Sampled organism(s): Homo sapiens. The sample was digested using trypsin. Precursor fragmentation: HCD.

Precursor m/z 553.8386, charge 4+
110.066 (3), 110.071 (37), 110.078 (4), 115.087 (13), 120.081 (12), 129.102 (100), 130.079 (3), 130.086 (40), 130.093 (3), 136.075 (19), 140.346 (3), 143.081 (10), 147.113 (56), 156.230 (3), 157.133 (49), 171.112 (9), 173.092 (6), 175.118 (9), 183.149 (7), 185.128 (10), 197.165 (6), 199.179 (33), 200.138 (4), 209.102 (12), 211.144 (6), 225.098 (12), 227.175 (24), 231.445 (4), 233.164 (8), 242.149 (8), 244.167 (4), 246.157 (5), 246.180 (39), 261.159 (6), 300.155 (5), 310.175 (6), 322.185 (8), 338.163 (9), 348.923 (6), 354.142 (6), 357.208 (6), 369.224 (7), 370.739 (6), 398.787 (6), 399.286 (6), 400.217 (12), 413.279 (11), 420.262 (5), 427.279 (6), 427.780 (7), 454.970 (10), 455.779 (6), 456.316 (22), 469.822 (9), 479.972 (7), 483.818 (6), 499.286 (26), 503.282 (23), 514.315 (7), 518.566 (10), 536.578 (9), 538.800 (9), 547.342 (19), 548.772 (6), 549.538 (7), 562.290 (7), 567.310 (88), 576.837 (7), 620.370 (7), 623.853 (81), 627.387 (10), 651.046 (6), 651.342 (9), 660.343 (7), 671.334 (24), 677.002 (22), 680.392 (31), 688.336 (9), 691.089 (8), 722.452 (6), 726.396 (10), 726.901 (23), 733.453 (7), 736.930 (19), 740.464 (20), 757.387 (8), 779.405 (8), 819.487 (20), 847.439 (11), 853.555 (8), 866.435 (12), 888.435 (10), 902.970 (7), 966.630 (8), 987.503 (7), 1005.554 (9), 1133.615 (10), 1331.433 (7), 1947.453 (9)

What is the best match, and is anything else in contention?
AAKEVKLLLLGAGESGKSTIVK
P(correct): 0.99
Competing matches: -

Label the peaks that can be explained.
115.087 is a2, 129.102 is y1-18, 130.086 is y1-17, 143.081 is b2, 147.113 is y1, 171.112 is LG internal, 199.179 is LL-28 internal, 200.138 is AK internal, 227.175 is LL internal, 242.149 is LGA internal, 246.180 is y2, 370.739 is b7(2+), 400.217 is b4, 427.279 is b8(2+), 427.780 is b8(2+) isotope, 483.818 is b9(2+), 499.286 is b5, 503.282 is y10(2+), 538.800 is y11(2+), 547.342 is y5, 567.310 is y12(2+), 623.853 is y13(2+), 627.387 is b6, 680.392 is y14(2+), 722.452 is b7-18, 736.930 is y15(2+), 740.464 is b7, 819.487 is y8, 853.555 is b8, 966.630 is b9, 1005.554 is y10, 1133.615 is y12

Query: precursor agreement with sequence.
m/z (calc) = 553.8373; error = +2.3 ppm.

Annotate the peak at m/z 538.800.
The annotation at m/z 538.800 is y11(2+), which stands for the last 11 residues (AGESGKSTIVK), charge 2+.

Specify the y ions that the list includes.
y1, y2, y5, y8, y10, y11, y12, y13, y14 and y15.

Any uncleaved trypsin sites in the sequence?
No cut occurred after K3, K6 and K17, so the count is 3.